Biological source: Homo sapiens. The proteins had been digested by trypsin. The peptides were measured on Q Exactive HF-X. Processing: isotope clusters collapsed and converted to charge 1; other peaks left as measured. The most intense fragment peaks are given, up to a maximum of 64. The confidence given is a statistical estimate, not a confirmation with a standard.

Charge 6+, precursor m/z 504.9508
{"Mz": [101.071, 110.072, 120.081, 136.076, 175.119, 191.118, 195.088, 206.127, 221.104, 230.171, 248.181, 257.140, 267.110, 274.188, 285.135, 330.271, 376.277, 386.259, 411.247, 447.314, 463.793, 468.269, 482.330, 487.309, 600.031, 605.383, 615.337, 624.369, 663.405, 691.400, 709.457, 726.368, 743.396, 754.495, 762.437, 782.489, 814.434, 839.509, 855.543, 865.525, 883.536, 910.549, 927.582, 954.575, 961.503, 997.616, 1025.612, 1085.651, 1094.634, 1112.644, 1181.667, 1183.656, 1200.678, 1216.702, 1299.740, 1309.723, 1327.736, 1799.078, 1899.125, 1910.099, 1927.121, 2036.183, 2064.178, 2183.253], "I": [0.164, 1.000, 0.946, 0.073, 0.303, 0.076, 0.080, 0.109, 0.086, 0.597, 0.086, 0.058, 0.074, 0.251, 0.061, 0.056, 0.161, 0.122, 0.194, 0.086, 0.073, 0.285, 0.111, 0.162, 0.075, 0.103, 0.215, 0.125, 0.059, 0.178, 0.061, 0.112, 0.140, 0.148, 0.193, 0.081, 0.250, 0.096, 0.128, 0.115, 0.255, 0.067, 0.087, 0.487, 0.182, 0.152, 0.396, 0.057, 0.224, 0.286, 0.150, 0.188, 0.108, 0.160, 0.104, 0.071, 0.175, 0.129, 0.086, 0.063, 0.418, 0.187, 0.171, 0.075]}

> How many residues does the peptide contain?
22 residues.

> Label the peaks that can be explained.
  101.071 imm. Q
  110.072 imm. H
  120.081 imm. F
  175.119 y1
  195.088 int. GH
  206.127 y3^2
  230.171 whole tag
  257.140 int. HF-CO
  267.110 int. EH
  274.188 y2
  285.135 int. HF
  411.247 y3
  468.269 y4
  482.330 b2-NH3
  487.309 int. K(tmt)E
  600.031 b12^3
  615.337 y5
  624.369 int. K(tmt)EH
  726.368 y6-NH3
  743.396 y6
  754.495 a4
  782.489 b4
  814.434 y7
  855.543 a5
  865.525 b5-H2O
  883.536 b5
  954.575 b6
  961.503 y8
  997.616 a7
  1025.612 b7
  1094.634 b8-H2O
  1112.644 b8
  1181.667 b9-H2O
  1299.740 a10
  1309.723 b10-H2O
  1327.736 b10
  1899.125 a13
  1910.099 b13-NH3
  1927.121 b13
  2036.183 a14
  2064.178 b14

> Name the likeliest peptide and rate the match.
{"(tmt)-RIPWTAASSQLK(tmt)EHFAQFGHVR": "99%"}

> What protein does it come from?
SRA stem-loop-interacting RNA-binding protein, mitochondrial (SLIRP, Q9GZT3), residues 25 to 46.

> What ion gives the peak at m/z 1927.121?
m/z 1927.121 corresponds to b13, i.e. the first 13 residues (RIPWTAASSQLKE), charge 1+.

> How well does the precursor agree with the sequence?
That is an error of 0.0 ppm, since the calculated m/z is 504.9508.